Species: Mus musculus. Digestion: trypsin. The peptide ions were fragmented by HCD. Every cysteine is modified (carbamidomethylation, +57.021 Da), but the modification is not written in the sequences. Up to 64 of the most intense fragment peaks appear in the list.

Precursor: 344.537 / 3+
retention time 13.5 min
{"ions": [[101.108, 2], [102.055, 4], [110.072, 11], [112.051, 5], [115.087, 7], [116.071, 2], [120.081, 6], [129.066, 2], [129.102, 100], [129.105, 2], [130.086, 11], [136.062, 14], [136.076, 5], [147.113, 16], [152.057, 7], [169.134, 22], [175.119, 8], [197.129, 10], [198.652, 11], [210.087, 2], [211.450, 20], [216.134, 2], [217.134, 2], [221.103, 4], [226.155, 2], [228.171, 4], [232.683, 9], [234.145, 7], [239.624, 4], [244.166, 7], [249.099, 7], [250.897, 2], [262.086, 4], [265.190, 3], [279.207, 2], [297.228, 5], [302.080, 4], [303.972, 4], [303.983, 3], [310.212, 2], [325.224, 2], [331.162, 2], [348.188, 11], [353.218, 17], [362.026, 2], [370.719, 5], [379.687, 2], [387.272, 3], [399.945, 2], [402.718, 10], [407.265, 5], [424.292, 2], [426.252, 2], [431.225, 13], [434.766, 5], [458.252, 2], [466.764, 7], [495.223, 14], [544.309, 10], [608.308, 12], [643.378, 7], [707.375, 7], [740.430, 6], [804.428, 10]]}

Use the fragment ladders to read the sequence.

Since the precursor at m/z 344.537 has charge 3+, its neutral mass is 1030.589 Da.

y ladder, read from the C-terminal end, beginning with water plus a proton (19.018):
y1 147.113: +128.095 = K
y2 234.145: +87.032 = S
y3 348.188: +114.043 = N
y4 495.223: +147.035 = M(+15.99)
y5 608.308: +113.085 = L/I
y6 707.375: +99.067 = V
y7 804.428: +97.053 = P
From the end of the y ladder to the whole peptide (MH+): 227.17 = perhaps K + V (order unknown)

Start at 1.007 (a proton) and follow the b series from the N-terminus:
b2 228.171: +227.164 = perhaps K + V (order unknown)
b3 325.224: +97.053 = P
b4 424.292: +99.068 = V

Together the steps give [227.164 Da]PVLM(ox)NSK, with each open stretch written as its mass. L stands for leucine or isoleucine, which have the same mass.

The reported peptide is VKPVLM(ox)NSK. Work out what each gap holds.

- VK: calculated 227.163, observed 227.164
Whole peptide: calculated 1030.585 Da, measured 1030.589.

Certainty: 99%
Marked peaks: 101.108 -> K immonium | 129.102 -> y(1)-18 | 130.086 -> y(1)-17 | 147.113 -> y(1) | 216.134 -> y(2)-18 | 228.171 -> b(2) | 234.145 -> y(2) | 297.228 -> a(3) | 310.212 -> internal PVL | 325.224 -> b(3) | 331.162 -> y(3)-17 | 348.188 -> y(3) | 370.719 -> y(7)-64(2+) | 402.718 -> y(7)(2+) | 407.265 -> b(4)-17 | 424.292 -> b(4) | 431.225 -> y(4)-64 | 434.766 -> y(8)-64(2+) | 458.252 -> y(8)-17(2+) | 466.764 -> y(8)(2+) | 495.223 -> y(4) | 544.309 -> y(5)-64 | 608.308 -> y(5) | 643.378 -> y(6)-64 | 707.375 -> y(6) | 740.430 -> y(7)-64 | 804.428 -> y(7)